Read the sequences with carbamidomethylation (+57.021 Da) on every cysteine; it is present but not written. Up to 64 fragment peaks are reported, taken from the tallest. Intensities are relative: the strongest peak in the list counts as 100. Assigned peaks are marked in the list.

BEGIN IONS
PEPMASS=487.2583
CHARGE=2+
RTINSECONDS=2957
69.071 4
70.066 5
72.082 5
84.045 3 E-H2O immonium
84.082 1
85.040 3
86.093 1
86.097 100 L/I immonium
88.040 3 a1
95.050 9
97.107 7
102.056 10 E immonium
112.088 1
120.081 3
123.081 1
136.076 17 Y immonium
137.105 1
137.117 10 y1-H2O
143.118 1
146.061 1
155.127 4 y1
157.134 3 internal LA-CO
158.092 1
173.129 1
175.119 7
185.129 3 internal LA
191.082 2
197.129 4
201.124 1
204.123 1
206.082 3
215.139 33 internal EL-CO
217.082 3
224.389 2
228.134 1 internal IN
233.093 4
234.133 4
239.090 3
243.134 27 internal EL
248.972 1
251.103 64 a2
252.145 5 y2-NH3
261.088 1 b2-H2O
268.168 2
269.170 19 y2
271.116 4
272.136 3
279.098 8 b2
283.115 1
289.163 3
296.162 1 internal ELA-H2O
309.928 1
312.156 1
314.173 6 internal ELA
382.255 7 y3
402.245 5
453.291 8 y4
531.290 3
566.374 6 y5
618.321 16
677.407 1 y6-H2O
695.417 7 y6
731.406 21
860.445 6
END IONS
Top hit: DYELAINK(+8)
Estimated confidence: high, 99%
Modified residues: a heavy SILAC label on K8 | Chemical formula: C37[13C]6H68N8[15N]2O15 | Precursor error: +1.3 ppm | Matched intensity: 70% | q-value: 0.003 | Neutral mass: 972.502 Da

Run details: Protease: trypsin. Acquisition details: instrument Q Exactive Plus, fragmentation HCD.